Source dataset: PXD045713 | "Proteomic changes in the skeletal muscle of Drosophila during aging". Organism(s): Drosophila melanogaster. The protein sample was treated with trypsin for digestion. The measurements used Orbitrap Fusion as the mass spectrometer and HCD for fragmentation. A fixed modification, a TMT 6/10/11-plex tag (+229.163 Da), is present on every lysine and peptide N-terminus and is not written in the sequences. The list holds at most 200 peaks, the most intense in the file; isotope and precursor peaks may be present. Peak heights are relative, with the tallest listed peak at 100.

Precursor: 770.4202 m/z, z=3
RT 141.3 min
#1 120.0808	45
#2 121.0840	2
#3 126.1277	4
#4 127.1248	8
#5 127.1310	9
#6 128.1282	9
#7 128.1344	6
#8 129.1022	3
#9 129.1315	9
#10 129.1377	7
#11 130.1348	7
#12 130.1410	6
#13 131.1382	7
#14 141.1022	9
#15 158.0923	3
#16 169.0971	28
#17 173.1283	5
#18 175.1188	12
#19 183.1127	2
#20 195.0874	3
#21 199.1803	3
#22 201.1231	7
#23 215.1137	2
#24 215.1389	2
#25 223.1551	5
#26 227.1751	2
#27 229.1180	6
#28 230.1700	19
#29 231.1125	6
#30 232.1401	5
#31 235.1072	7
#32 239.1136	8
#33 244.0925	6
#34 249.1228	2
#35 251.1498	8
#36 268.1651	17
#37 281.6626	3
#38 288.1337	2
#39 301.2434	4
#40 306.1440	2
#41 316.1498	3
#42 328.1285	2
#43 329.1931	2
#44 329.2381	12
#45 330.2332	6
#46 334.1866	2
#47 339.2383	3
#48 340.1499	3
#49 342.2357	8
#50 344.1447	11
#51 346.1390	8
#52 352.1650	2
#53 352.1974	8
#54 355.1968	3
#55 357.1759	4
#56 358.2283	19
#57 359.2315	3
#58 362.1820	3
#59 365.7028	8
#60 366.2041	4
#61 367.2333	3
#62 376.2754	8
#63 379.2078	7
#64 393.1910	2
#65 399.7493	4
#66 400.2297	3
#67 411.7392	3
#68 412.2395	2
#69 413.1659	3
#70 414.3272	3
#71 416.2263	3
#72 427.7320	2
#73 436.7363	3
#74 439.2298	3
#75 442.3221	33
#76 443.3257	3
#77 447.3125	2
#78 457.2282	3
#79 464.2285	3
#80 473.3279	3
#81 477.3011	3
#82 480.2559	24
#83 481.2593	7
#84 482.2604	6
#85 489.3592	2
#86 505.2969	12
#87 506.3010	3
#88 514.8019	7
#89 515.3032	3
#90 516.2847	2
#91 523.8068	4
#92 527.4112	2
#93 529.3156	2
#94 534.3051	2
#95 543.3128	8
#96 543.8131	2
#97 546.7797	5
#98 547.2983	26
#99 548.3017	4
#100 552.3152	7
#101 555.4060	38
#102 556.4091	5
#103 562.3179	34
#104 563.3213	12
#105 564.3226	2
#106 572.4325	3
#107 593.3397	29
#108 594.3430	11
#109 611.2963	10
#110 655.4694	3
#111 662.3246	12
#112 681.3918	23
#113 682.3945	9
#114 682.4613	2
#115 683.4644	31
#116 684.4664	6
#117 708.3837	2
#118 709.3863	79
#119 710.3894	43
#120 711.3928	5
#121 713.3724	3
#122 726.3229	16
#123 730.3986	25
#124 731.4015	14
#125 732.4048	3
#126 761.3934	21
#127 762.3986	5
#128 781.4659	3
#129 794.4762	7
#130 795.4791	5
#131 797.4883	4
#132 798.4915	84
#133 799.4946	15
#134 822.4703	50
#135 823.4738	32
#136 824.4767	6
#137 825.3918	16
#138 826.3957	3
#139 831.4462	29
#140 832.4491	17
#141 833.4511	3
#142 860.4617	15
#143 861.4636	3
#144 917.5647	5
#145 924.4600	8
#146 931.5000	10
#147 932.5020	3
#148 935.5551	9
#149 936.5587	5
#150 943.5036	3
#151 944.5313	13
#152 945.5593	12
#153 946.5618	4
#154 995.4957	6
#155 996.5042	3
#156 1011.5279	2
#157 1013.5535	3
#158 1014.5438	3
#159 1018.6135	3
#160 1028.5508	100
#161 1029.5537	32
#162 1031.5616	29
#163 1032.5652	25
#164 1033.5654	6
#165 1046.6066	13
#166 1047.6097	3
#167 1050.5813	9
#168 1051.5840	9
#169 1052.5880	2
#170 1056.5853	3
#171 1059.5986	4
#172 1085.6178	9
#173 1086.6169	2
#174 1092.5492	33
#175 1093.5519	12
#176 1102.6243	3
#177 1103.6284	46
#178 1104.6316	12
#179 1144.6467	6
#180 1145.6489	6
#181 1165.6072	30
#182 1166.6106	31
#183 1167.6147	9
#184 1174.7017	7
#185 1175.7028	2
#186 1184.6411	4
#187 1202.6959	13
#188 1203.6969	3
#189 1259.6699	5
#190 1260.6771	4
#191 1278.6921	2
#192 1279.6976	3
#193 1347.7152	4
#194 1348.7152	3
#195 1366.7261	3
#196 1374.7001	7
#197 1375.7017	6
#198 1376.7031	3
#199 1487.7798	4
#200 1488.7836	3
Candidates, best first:
#1 QFGFILDDISLTHLTFGR	high
Formula: C105[13C]4H166N25[15N]O29; Monoisotopic mass: 2308.2419 Da; Bond coverage: 17 of 17; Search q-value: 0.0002; From protein: Prohibitin 1 (Phb1, P24156); Location: 160-177; Taxon: Drosophila melanogaster; Residues whose order the peaks leave open: none
Marked peaks:
120.0808	imm. F
121.0840	imm. F isotope
126.1277	reporter
127.1248	reporter
127.1310	reporter
128.1282	reporter
128.1344	reporter
129.1315	reporter
129.1377	reporter
130.1348	reporter
130.1410	reporter
131.1382	reporter
158.0923	y(1)-NH3
175.1188	y(1)
215.1137	y(2)-NH3
230.1700	cleaved tag
232.1401	y(2)
288.1337	TFG-H2O internal
306.1440	TFG internal
316.1498	DIS internal
330.2332	a(1)
334.1866	LTH-H2O internal
344.1447	LDD internal
352.1650	FGF internal
352.1974	LTH internal
358.2283	b(1)
359.2315	b(1) isotope
362.1820	y(3)-NH3
365.7028	y(6)²⁺
366.2041	y(6)²⁺ isotope
379.2078	y(3)
416.2263	y(7)²⁺
439.2298	SLTH internal
457.2282	ILDD internal
477.3011	a(2)
480.2559	y(4)
481.2593	y(4) isotope
505.2969	b(2)
506.3010	b(2) isotope
516.2847	y(9)²⁺
562.3179	b(3)
563.3213	b(3) isotope
564.3226	b(3) 2nd isotope
593.3397	y(5)
594.3430	y(5) isotope
681.3918	a(4)
682.3945	a(4) isotope
709.3863	b(4)
710.3894	b(4) isotope
711.3928	b(4) 2nd isotope
713.3724	y(6)-NH3
730.3986	y(6)
731.4015	y(6) isotope
732.4048	y(6) 2nd isotope
794.4762	a(5)
795.4791	a(5) isotope
822.4703	b(5)
823.4738	b(5) isotope
824.4767	b(5) 2nd isotope
831.4462	y(7)
832.4491	y(7) isotope
833.4511	y(7) 2nd isotope
935.5551	b(6)
936.5587	b(6) isotope
944.5313	y(8)
1013.5535	y(9)-H2O
1014.5438	y(9)-NH3
1031.5616	y(9)
1032.5652	y(9) isotope
1033.5654	y(9) 2nd isotope
1050.5813	b(7)
1051.5840	b(7) isotope
1052.5880	b(7) 2nd isotope
1144.6467	y(10)
1145.6489	y(10) isotope
1165.6072	b(8)
1166.6106	b(8) isotope
1167.6147	b(8) 2nd isotope
1259.6699	y(11)
1260.6771	y(11) isotope
1278.6921	b(9)
1279.6976	b(9) isotope
1347.7152	b(10)-H2O
1348.7152	b(10)-H2O isotope
1374.7001	y(12)
1375.7017	y(12) isotope
1376.7031	y(12) 2nd isotope
1487.7798	y(13)
1488.7836	y(13) isotope